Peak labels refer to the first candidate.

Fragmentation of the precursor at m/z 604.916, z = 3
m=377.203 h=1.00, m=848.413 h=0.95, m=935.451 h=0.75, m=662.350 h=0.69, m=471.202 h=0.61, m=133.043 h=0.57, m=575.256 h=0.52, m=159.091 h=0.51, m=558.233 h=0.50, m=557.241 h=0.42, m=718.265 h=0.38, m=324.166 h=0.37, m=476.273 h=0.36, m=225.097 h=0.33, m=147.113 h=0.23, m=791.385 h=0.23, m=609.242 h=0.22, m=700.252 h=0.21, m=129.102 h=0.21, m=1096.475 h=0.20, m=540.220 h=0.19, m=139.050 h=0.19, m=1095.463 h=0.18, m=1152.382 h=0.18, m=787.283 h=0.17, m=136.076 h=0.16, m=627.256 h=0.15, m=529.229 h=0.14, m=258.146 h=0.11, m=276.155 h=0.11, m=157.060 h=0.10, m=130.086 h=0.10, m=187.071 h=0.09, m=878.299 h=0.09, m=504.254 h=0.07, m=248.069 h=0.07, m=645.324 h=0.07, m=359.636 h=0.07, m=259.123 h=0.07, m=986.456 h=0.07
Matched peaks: 147.113 = y1+ | 276.155 = y2+ | 377.203 = y3+ | 476.273 = y4+ | 662.350 = y5+ | 848.413 = y7+ | 935.451 = y8+ | 225.097 = b2+ | 324.166 = b3+ | 471.202 = b4+ | 558.233 = b5+ | 718.265 = b6+ | 359.636 = b6++ | 878.299 = b7+ | 129.102 = y1-H2O+ | 130.086 = y1-NH3+ | 258.146 = y2-H2O+ | 645.324 = y5-NH3+ | 540.220 = b5-H2O+ | 700.252 = b6-H2O+ | 187.071 = int(GE) | 248.069 = int(SC(cam)) | 133.043 = imm. C(cam) | 159.091 = imm. W
Matches:
1. SHVM(ox)SC(cam)C(cam)SGEWVTEK (firm, 99%)
PTMs: oxidation on M4, carbamidomethylation on C6 and carbamidomethylation on C7 | Formula: C73H113N21O27S3 | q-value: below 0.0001

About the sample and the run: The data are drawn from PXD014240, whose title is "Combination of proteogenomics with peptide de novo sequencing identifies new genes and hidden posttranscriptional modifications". Material from Sordaria macrospora was analysed. Experimental condition: strain: R19027 (wild type); genotype: wild type; genome: PRJNA391581; material: mycelium; time: 7 days; medium: BMM liquid medium; method: trypsin digestion, pH 8. Digestion enzyme: trypsin.